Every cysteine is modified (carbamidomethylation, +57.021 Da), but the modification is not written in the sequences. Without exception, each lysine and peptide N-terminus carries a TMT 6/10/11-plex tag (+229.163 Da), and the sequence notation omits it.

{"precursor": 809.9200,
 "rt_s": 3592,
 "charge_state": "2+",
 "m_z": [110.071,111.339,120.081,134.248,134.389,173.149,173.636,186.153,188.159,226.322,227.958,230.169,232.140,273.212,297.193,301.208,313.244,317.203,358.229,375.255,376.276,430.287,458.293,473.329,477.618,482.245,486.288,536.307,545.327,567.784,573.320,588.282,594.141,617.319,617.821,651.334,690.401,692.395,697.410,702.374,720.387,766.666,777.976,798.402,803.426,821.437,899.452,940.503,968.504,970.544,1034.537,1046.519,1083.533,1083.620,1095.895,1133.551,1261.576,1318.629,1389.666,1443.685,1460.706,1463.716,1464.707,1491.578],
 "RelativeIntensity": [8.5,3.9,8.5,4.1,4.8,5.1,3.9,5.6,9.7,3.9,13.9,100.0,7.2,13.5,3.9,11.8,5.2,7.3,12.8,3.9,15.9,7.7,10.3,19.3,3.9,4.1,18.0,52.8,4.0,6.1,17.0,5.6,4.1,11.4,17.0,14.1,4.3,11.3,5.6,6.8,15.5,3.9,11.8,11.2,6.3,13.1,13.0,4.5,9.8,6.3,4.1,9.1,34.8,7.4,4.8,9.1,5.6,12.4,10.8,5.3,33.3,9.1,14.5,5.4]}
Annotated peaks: 376.28 = y1; 536.31 = y2; 651.33 = y3; 798.40 = y4; 899.45 = y5; 1046.52 = y6; 1133.55 = y7; 1318.63 = y9; 301.21 = b1; 358.23 = b2; 486.29 = b3; 573.32 = b4; 720.39 = b5; 821.44 = b6; 968.50 = b7; 1083.53 = b8; 702.37 = b5-H2O; 803.43 = b6-H2O; 273.21 = a1; 458.29 = a3; 545.33 = a4; 692.40 = a5; 940.50 = a7; 120.08 = immonium F; 230.17 = cleaved tag
Interpretation: AGQSFTFDCK
How sure: 99%
Mods: only the fixed ones
Mass error: +1.7 ppm
Matched intensity: 59%
Source protein: Bent, isoform F (bt, D1YSG0)
Residues: 4993-5002
Neutral mass: 1617.825 Da

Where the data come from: The sample originates from Drosophila melanogaster. Sample details: material: embryos; time: 18-24 h after egg laying; extract: anti-HA immunoprecipitation; mixed conditions: BRWD3-HA IP and Oregon-R control IP, 3 replicates each. Proteins were cut into peptides with trypsin. Mass spectrometer Orbitrap Fusion, fragmentation HCD.